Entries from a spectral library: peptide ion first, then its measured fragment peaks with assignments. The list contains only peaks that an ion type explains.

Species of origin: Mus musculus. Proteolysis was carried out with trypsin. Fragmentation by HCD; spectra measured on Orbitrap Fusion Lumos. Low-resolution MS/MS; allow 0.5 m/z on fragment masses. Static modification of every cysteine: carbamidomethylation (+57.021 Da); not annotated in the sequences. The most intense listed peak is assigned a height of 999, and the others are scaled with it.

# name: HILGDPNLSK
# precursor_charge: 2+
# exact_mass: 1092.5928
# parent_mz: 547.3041
# MZ;I;annotation
129.12;521;y1-H2O+
147.10;999;y1+
216.13;85;y2-H2O+
223.14;784;a2+
234.16;202;y2+
251.16;646;b2+
346.19;171;b3-H2O+
347.22;360;y3+
536.20;369;b5+
537.25;176;b5+ isotope
538.49;270;parent-H2O++
558.26;718;y5+
559.28;149;y5+ isotope
730.29;156;y7+
747.32;148;b7+
843.38;907;y8+
844.42;335;y8+ isotope
956.44;139;y9+
Confidence in the match: 0.99